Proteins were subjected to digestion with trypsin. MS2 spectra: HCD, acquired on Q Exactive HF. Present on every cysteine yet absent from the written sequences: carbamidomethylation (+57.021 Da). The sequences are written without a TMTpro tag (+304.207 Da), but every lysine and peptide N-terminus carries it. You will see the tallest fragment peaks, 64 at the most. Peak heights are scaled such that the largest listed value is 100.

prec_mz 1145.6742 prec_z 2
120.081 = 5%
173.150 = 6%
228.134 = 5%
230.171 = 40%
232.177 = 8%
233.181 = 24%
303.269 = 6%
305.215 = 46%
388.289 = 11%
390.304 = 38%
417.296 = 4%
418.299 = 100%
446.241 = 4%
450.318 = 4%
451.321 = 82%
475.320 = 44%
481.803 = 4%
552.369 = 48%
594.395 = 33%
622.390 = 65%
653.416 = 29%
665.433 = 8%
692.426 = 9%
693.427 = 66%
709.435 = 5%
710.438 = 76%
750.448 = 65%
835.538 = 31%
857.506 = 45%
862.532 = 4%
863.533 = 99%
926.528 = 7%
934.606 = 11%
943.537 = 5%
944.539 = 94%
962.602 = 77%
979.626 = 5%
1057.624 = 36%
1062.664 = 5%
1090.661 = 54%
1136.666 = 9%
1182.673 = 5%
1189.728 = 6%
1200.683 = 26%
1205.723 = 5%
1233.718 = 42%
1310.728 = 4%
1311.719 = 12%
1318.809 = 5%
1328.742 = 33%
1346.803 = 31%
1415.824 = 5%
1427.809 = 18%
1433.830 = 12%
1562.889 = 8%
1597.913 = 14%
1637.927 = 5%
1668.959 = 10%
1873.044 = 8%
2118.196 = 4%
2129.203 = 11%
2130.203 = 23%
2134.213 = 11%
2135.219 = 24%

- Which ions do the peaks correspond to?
  451.321 y1; 552.369 y2; 653.416 y3; 710.438 y4; 857.506 y5; 944.539 y6; 1057.624 y7; 1200.683 y8; 1328.742 y9; 1427.809 y10; 1597.913 y12; 1668.959 y13; 1873.044 y15; 418.299 b1; 475.320 b2; 622.390 b3; 693.427 b4; 750.448 b5; 863.533 b6; 962.602 b7; 1090.661 b8; 1233.718 b9; 1346.803 b10; 1433.830 b11; 1637.927 b13; 692.426 y4-H2O; 926.528 y6-H2O; 1182.673 y8-H2O; 1310.728 y9-H2O; 1311.719 y9-NH3; 1415.824 b11-H2O; 1562.889 b12-H2O; 390.304 a1; 594.395 a3; 665.433 a4; 835.538 a6; 934.606 a7; 1062.664 a8; 1205.723 a9; 1318.809 a10; 1136.666 precursor-H2O++; 228.134 int. VQ; 120.081 immonium F; 305.215 tag ion

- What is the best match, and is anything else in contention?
  LGFAGLVQE[Methyl]ISFGTTK - probable

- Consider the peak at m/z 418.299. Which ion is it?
  m/z 418.299, ion b1, the first residue (L), charge 1+.

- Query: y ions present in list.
  y1, y2, y3, y4, y5, y6, y7, y8, y9, y10, y12, y13 and y15.